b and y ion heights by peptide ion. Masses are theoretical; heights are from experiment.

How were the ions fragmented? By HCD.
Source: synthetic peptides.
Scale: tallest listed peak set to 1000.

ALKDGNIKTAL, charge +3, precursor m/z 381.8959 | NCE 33
x=132.102 y=1000 <y1>
x=185.128 y=400 <b2>
x=203.139 y=300 <y2>
x=273.186 y=60 <y5++>
x=300.161 y=50 <b6++>
x=304.187 y=90 <y3>
x=313.223 y=80 <b3>
x=428.250 y=160 <b4>
x=432.282 y=980 <y4>
x=471.274 y=180 <b9++>
x=480.280 y=310 <y9++>
x=485.272 y=200 <b5>
x=536.822 y=50 <y10++>
x=545.366 y=150 <y5>
x=599.315 y=420 <b6>
x=712.399 y=260 <b7>
x=716.430 y=80 <y7>
x=831.457 y=190 <y8>
x=941.541 y=60 <b9>
x=959.552 y=70 <y9>

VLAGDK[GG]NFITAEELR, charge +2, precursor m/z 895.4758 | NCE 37
x=175.119 y=290 <y1>
x=213.160 y=370 <b2>
x=288.203 y=400 <y2>
x=417.246 y=130 <y3>
x=546.288 y=120 <y4>
x=617.325 y=310 <y5>
x=718.373 y=1000 <y6>
x=789.400 y=50 <y13++>
x=831.457 y=790 <y7>
x=978.525 y=680 <y8>
x=1092.568 y=820 <y9>
x=1334.706 y=230 <y10>
x=1449.733 y=80 <y11>
x=1506.755 y=210 <y12>
x=1577.792 y=190 <y13>

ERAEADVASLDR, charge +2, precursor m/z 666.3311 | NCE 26
x=175.119 y=560 <y1>
x=286.151 y=100 <b2>
x=357.188 y=10 <b3>
x=421.704 y=10 <b8++>
x=465.220 y=10 <b9++>
x=486.231 y=100 <b4>
x=490.262 y=20 <y4>
x=561.299 y=50 <y5>
x=601.810 y=1000 <y11++>
x=660.367 y=660 <y6>
x=672.295 y=620 <b6>
x=771.363 y=40 <b7>
x=775.394 y=60 <y7>
x=842.400 y=40 <b8>
x=846.432 y=100 <y8>
x=929.432 y=50 <b9>
x=975.474 y=20 <y9>
x=1042.516 y=20 <b10>
x=1046.511 y=160 <y10>
x=1157.543 y=360 <b11>

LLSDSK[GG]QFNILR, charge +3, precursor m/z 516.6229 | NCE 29
x=175.119 y=340 <y1>
x=227.175 y=520 <b2>
x=288.203 y=440 <y2>
x=314.207 y=30 <b3>
x=331.703 y=30 <y5++>
x=401.287 y=250 <y3>
x=515.330 y=630 <y4>
x=516.801 y=270 <y7++>
x=560.317 y=440 <y8++>
x=617.831 y=110 <y9++>
x=661.347 y=1000 <y10++>
x=662.398 y=850 <y5>
x=717.889 y=370 <y11++>
x=790.457 y=720 <y6>
x=886.463 y=30 <b7>
x=1032.595 y=80 <y7>
x=1119.627 y=40 <y8>
x=1147.574 y=60 <b9>

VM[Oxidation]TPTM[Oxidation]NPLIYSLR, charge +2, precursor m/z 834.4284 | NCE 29
x=175.119 y=160 <y1>
x=247.111 y=1000 <b2>
x=288.203 y=90 <y2>
x=348.159 y=570 <b3>
x=375.235 y=360 <y3>
x=431.263 y=20 <y7++>
x=445.212 y=20 <b4>
x=488.285 y=10 <y8++>
x=538.298 y=820 <y4>
x=546.259 y=10 <b5>
x=561.802 y=20 <y9++>
x=612.326 y=40 <y10++>
x=651.382 y=240 <y5>
x=660.853 y=830 <y11++>
x=711.376 y=560 <y12++>
x=764.466 y=60 <y6>
x=784.894 y=40 <y13++>
x=807.338 y=40 <b7>
x=861.519 y=890 <y7>
x=975.562 y=370 <y8>
x=1017.474 y=20 <b9>
x=1122.598 y=140 <y9>
x=1130.558 y=30 <b10>
x=1223.645 y=110 <y10>
x=1320.698 y=670 <y11>
x=1421.746 y=320 <y12>

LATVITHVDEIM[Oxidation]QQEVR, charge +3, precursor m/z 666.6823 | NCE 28
x=175.119 y=250 <y1>
x=185.128 y=1000 <b2>
x=274.187 y=200 <y2>
x=286.176 y=167 <b3>
x=385.245 y=50 <b4>
x=403.230 y=150 <y3>
x=403.695 y=150 <y6++>
x=460.237 y=67 <y7++>
x=531.289 y=250 <y4>
x=540.290 y=33 <b10++>
x=659.347 y=433 <y5>
x=700.335 y=183 <y11++>
x=750.859 y=250 <y12++>
x=806.383 y=400 <y6>
x=807.401 y=600 <y13++>
x=856.935 y=267 <y14++>
x=907.459 y=1000 <y15++>
x=912.464 y=50 <b16++>
x=919.467 y=150 <y7>
x=942.978 y=317 <y16++>
x=1048.509 y=67 <y8>
x=1079.573 y=200 <b10>
x=1163.536 y=217 <y9>
x=1192.657 y=50 <b11>
x=1262.604 y=117 <y10>
x=1399.663 y=50 <y11>

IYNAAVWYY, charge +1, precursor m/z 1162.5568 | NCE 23
x=345.145 y=60 <y2>
x=391.198 y=50 <b3>
x=462.235 y=80 <b4>
x=531.224 y=110 <y3>
x=533.272 y=450 <b5>
x=630.292 y=90 <y4>
x=632.340 y=1000 <b6>
x=701.329 y=30 <y5>
x=772.366 y=20 <y6>
x=818.420 y=710 <b7>
x=886.409 y=30 <y7>
x=981.483 y=450 <b8>

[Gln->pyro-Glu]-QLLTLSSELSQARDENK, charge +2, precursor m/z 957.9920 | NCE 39
x=147.113 y=90 <y1>
x=225.123 y=80 <b2>
x=261.156 y=140 <y2>
x=338.207 y=510 <b3>
x=390.198 y=40 <y3>
x=439.255 y=1000 <b4>
x=474.231 y=10 <y8++>
x=505.225 y=70 <y4>
x=530.773 y=20 <y9++>
x=552.339 y=70 <b5>
x=638.810 y=10 <y11++>
x=639.371 y=60 <b6>
x=661.326 y=80 <y5>
x=682.326 y=30 <y12++>
x=732.363 y=130 <y6>
x=860.422 y=90 <y7>
x=902.476 y=20 <y16++>
x=947.454 y=330 <y8>
x=1060.538 y=240 <y9>
x=1189.581 y=150 <y10>
x=1276.613 y=260 <y11>
x=1363.645 y=490 <y12>
x=1476.729 y=120 <y13>
x=1525.786 y=30 <b14>
x=1577.777 y=50 <y14>

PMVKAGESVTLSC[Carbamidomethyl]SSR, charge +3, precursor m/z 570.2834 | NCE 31
x=175.119 y=80 <y1>
x=229.101 y=130 <b2>
x=255.110 y=20 <y4++>
x=262.151 y=30 <y2>
x=298.626 y=30 <y5++>
x=328.169 y=80 <b3>
x=349.183 y=100 <y3>
x=355.169 y=40 <y6++>
x=357.186 y=30 <b7++>
x=400.702 y=130 <b8++>
x=405.692 y=20 <y7++>
x=450.236 y=60 <b9++>
x=455.227 y=10 <y8++>
x=456.264 y=30 <b4>
x=500.760 y=60 <b10++>
x=509.214 y=240 <y4>
x=527.301 y=30 <b5>
x=557.302 y=20 <b11++>
x=584.323 y=20 <b6>
x=596.246 y=1000 <y5>
x=691.341 y=70 <y13++>
x=709.330 y=460 <y6>
x=713.365 y=60 <b7>
x=740.875 y=50 <y14++>
x=800.397 y=230 <b8>
x=806.395 y=40 <y15++>
x=810.377 y=580 <y7>
x=899.466 y=70 <b9>
x=909.446 y=40 <y8>
x=996.478 y=40 <y9>
x=1000.513 y=60 <b10>
x=1182.542 y=20 <y11>
x=1253.579 y=30 <y12>